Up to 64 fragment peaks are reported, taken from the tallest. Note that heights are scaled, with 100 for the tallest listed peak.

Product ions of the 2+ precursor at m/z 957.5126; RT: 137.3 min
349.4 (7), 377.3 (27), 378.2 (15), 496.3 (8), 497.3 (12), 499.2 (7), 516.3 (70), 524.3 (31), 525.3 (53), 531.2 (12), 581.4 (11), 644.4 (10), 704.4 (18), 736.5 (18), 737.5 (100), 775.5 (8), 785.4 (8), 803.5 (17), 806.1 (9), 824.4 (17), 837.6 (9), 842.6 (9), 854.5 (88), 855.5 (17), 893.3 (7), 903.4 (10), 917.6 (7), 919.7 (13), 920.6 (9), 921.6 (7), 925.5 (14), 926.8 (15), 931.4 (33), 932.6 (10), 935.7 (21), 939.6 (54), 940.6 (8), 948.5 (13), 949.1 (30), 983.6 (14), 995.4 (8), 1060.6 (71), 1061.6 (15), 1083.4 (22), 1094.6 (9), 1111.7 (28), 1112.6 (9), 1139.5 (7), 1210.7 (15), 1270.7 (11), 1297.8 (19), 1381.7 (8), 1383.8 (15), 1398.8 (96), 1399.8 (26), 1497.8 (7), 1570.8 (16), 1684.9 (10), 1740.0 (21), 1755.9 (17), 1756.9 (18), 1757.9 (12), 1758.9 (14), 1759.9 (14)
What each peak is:
  499.2 b3-NH3
  516.3 b3
  531.2 y4
  644.4 y5
  704.4 b5
  775.5 a6
  785.4 b6-H2O
  803.5 b6
  837.6 y7-NH3
  854.5 y7
  855.5 y7 13C
  931.4 b7
  948.5 parent-H2O²⁺
  983.6 y8
  1060.6 b8
  1061.6 b8 13C
  1094.6 y9-NH3
  1111.7 y9
  1112.6 y9 13C
  1139.5 b9-H2O
  1210.7 y10
  1270.7 b10
  1297.8 y11
  1381.7 y12-NH3
  1383.8 b11
  1398.8 y12
  1399.8 y12 13C
  1497.8 b12
  1570.8 y14
  1740.0 b14
Sequence: (tmt)-NGDTSVQEPLLNLER
Assignment confidence: 99%
Other candidates: n/a
Modifications: a TMT 6/10/11-plex tag on the N-terminus
Molecular formula: C78[13C]4H137N22[15N]O29
Cleavages seen: 11 of 14
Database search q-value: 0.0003
Protein match: Small ribosomal subunit protein mS34 (Mrps34, Q9JIK9)
Taxon: Mus musculus
Residues whose order the peaks leave open: G2-D3, P9-L10, L13-E14

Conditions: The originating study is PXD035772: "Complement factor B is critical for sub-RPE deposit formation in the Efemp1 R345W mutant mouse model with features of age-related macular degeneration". The analysed material came from Mus musculus. Proteins were proteolysed with trypsin. Instrument: Orbitrap Fusion Lumos, CID. MS2 resolution: low (0.5 m/z tolerance).